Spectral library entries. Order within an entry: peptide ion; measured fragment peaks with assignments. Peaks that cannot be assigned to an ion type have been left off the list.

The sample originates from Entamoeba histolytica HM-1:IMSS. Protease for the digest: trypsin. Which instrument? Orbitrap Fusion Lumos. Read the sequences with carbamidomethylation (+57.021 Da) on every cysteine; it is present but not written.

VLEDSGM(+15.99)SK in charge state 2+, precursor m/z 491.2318
129.102 14 y(1)-H2O
130.086 6 y(1)-NH3
147.113 8 y(1)
185.165 100 a(2)
213.160 27 b(2)
215.139 9 int LE-CO
216.134 4 y(2)-H2O
234.145 7 y(2)
243.134 7 int LE
374.203 5 y(4)-CH4SO
438.204 9 y(4)
461.236 11 y(5)-CH4SO
525.231 16 y(5)
576.263 16 y(6)-CH4SO
640.259 31 y(6)
705.303 40 y(7)-CH4SO
751.292 10 y(7)-H2O
769.302 59 y(7)
818.386 11 y(8)-CH4SO
882.385 18 y(8)
Confidence: 99%